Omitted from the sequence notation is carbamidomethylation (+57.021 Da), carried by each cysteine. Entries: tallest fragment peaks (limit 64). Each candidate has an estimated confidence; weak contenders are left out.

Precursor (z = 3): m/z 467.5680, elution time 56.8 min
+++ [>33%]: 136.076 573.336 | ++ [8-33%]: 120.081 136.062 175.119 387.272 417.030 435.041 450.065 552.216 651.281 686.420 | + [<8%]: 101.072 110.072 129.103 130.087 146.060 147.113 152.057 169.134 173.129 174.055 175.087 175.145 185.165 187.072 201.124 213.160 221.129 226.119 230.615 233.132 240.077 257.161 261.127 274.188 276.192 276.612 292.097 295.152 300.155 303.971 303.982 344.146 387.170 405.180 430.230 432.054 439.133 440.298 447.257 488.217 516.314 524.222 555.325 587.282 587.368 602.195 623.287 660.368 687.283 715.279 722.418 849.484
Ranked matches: {"M[Oxidation]ISGM[Oxidation]YLGEIVR": 0.99}
Molecular formula: C60H101N15O19S2 | Calculated monoisotopic mass: 1399.6840 Da | Mass error: -1.3 ppm | Cleavages seen: 9 of 11 | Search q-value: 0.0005 | Neutral mass: 1399.682 Da
Fragment matches:
imm(Y)	136.076
int. IS-CO	173.129
y(1)	175.119
int. IV-CO	185.165
int. GE	187.072
int. IS	201.124
int. IV	213.160
a(2)	233.132
y(2)-NH3	257.161
b(2)	261.127
y(2)	274.188
int. SGM[Oxidation]	292.097
int. LGE	300.155
b(4)-H2O	387.170
y(3)	387.272
b(4)	405.180
b(5)-CH4SO	488.217
y(4)	516.314
a(5)	524.222
b(5)	552.216
y(5)-H2O	555.325
y(5)	573.336
b(6)-CH4SO	651.281
y(6)	686.420
a(6)	687.283
b(6)	715.279
y(7)	849.484

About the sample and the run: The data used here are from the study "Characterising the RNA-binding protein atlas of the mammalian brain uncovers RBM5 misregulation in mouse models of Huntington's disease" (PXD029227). The analysed material came from Mus musculus. Conditions of this sample: material: brain hemisphere dissociated cells; genotype: wild type (R6/2 littermate); treatment: UV cross-linked (254 nm); extract: oligo(dT) pull-down of RNA-bound peptides; method: Q Exactive HF, C18 nanoLC, DDA. Digestion protease: trypsin. Fragmentation by HCD.